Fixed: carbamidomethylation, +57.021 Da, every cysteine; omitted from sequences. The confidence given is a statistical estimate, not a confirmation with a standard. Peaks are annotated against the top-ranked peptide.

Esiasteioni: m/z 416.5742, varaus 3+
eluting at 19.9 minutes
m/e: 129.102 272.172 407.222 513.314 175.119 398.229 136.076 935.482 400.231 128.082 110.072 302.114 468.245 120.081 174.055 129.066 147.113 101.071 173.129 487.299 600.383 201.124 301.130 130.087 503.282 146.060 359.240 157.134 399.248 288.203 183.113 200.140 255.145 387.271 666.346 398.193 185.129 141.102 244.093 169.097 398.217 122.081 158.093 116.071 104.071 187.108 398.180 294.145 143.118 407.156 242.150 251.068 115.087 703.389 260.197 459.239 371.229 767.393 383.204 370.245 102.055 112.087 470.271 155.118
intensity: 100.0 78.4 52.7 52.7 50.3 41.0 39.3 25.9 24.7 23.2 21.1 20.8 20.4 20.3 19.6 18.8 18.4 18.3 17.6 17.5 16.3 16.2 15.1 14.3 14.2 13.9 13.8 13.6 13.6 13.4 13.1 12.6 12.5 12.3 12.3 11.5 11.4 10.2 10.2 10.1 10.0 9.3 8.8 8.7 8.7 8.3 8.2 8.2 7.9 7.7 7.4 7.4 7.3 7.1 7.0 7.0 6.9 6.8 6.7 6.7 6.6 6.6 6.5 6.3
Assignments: y1+ +K = 147.113 | y2+ +I = 260.197 | y4+ +DQ = 503.282 | y5+ +Y = 666.346 | y6+ +T = 767.393 | y8+ +PA = 935.482 | y8++ = 468.245 | b2+ +LA = 185.129 | y1-H2O+ = 129.102 | y1-NH3+ = 130.087 | y3-H2O+ = 370.245 | y3-NH3+ = 371.229 | y8-H2O++ = 459.239 | a2+ = 157.134 | Imm-Q = 101.071 | Imm-Y = 136.076
Interpretation: LAKPATYDQIK, 99%
Formula: C57H94N14O17; Error: +6.9 ppm; Intensity explained: 29%; Bonds covered: 7 of 10; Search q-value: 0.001; Measured neutral mass: 1246.701 Da

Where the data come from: Palaeoproteomic analysis of the ground layer of canvas paintings from the Danish Golden Age, to identify the protein-based materials used. Samples from ten paintings were digested and measured by LC-MS/MS alongside laboratory blanks, and the data were also processed with a metabolomics workflow. Conditions of this sample: material: painting ground layer (canvas). Protease used: trypsin. Setup: Q Exactive HF, HCD.